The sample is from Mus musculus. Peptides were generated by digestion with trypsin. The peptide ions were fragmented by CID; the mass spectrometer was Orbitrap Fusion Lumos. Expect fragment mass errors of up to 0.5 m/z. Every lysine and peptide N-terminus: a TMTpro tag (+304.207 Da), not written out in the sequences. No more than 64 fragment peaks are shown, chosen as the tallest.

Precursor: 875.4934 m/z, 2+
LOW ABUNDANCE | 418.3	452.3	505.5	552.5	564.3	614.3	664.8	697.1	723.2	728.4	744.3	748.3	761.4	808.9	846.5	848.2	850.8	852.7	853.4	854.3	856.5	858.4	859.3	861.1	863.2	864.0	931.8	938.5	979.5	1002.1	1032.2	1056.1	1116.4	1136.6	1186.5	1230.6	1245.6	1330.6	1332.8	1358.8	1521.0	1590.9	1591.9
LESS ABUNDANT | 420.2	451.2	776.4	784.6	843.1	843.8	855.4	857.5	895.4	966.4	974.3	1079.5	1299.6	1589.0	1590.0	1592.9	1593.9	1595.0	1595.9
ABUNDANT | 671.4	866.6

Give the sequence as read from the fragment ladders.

The precursor is at m/z 875.4934, its charge is 2+, and its neutral mass is 1748.972 Da.

y fragments, read from the C-terminus, starting with one water and one proton (19.018):
y1 451.2: +432.2 = K(+304.21)
y2 614.3: +163.1 = Y
y3 671.4: +57.1 = G
y4 784.6: +113.2 = L/I
y5 855.4: +70.8 = A
y7 1116.4: +261.0 = a gap that fits F + N, or M(+15.99) + N (order open)
y8 1230.6: +114.2 = N
y9 1358.8: +128.2 = Q
From: last y ion; to: whole peptide (MH+); difference: 391.2 = S with the terminal +304.21

The b-ion series, read from the N-terminus, with a start of 1.007 (one proton):
b? 748.3: +747.3 = a gap, left open
b? 895.4: +147.1 = F
b? 966.4: +71.0 = A
b? 1079.5: +113.1 = L/I
b? 1136.6: +57.1 = G
b? 1299.6: +163.0 = Y
Last b ion to whole peptide (MH+, less water): 432.4 = K(+304.21)

Joining the ladders at b 748.3 and y 1116.4: 113.7 = N

Match = SQNNFALGYK, mass (calc.) = 1748.971 Da. The masses do not tell L from I, so that choice is not read from the ladders.

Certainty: almost certain
Peak assignments:
  451.2 y(1)
  452.3 y(1) M+1
  614.3 y(2)
  671.4 y(3)
  748.3 b(4)
  784.6 y(4)
  855.4 y(5)
  856.5 y(5) M+1
  866.6 precursor-H2O²⁺
  895.4 b(5)
  938.5 a(6)
  966.4 b(6)
  1079.5 b(7)
  1116.4 y(7)
  1136.6 b(8)
  1230.6 y(8)
  1299.6 b(9)
  1358.8 y(9)